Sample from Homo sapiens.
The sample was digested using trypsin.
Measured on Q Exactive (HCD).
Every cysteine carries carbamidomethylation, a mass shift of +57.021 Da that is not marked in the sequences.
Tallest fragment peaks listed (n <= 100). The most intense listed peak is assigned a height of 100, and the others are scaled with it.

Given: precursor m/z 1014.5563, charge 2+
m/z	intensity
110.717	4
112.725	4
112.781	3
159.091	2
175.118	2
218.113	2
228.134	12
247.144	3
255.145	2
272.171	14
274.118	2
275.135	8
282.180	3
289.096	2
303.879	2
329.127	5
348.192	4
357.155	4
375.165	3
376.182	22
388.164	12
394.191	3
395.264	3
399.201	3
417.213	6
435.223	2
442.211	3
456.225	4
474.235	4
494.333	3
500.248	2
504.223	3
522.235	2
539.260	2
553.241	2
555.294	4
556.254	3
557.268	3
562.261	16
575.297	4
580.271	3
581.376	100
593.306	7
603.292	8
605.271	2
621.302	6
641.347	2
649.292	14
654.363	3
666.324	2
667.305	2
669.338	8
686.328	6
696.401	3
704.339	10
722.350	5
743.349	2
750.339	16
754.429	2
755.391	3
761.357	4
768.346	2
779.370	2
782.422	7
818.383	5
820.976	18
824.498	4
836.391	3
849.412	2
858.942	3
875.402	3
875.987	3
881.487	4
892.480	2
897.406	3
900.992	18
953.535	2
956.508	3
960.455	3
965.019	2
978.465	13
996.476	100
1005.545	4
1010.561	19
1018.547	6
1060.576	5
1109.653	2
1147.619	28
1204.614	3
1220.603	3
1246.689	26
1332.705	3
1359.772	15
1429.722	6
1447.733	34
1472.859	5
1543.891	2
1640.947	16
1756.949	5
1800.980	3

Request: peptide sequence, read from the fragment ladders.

Precursor m/z = 1014.5563, charge = 2+, neutral mass = 2027.098 Da.

Starting from water plus a proton (19.018), the y series reads from the C-terminus:
y1 175.118: +156.100 = R
y2 272.171: +97.053 = P
y? 581.376: +309.205 = an unassigned stretch
y? 696.401: +115.025 = D
y? 824.498: +128.097 = K
y? 953.535: +129.037 = E
y? 1010.561: +57.026 = G
y? 1147.619: +137.058 = H
y? 1246.689: +99.070 = V
y? 1359.772: +113.083 = L/I
y? 1472.859: +113.087 = L/I
y? 1543.891: +71.032 = A
y? 1640.947: +97.056 = P
y? 1800.980: +160.033 = C(+57.02)
Spacing between the final y ion and MH+: 227.13 = possibly A + R, or L/I + N, or Q + V (order not shown)

The b-ion series, read from the N-terminus, with a start of 1.007 (one proton):
b2 228.134: +227.127 = possibly A + R, or L/I + N, or Q + V (order not shown)
b3 388.164: +160.030 = C(+57.02)
b5 556.254: +168.090 = possibly A + P (order not shown)
b6 669.338: +113.084 = L/I
b7 782.422: +113.084 = L/I
b8 881.487: +99.065 = V
b9 1018.547: +137.060 = H
b? 1204.614: +186.067 = possibly W, or A + D, or E + G (order not shown)
b? 1332.705: +128.091 = K
b? 1447.733: +115.028 = D
b? 1756.949: +309.216 = an unassigned stretch
Between the last b ion and the whole peptide (MH+ - H2O): 253.15 = possibly P + R (order not shown)

So far the sequence reads [227.127 Da]CPALLVHGEKD[309.216 Da]PR, with masses in place of the unread parts. I and L are not distinguished.

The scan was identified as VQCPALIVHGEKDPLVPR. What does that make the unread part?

VQ weighs 227.127, for the gap of 227.127.
PLV weighs 309.205, for the gap of 309.216.
The peptide's calculated mass is 2027.099 Da.

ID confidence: very high
Peak assignments: 175.118 (y1); 228.134 (b2); 255.145 (y2-NH3); 272.171 (y2); 282.180 (int PAL); 289.096 (int QC); 329.127 (int CPA); 388.164 (b3); 395.264 (int PALI); 442.211 (int CPAL); 494.333 (int PALIV); 556.254 (b5); 581.376 (y5); 641.347 (a6); 669.338 (b6); 696.401 (y6); 754.429 (a7); 782.422 (b7); 820.976 (y15^2); 824.498 (y7); 881.487 (b8); 892.480 (y16-NH3^2); 900.992 (y16^2); 953.535 (y8); 956.508 (y17-NH3^2); 965.019 (y17^2); 1005.545 (parent-H2O^2); 1010.561 (y9); 1018.547 (b9); 1147.619 (y10); 1204.614 (b11); 1246.689 (y11); 1332.705 (b12); 1359.772 (y12); 1429.722 (b13-H2O); 1447.733 (b13); 1472.859 (y13); 1543.891 (y14); 1640.947 (y15); 1756.949 (b16); 1800.980 (y16)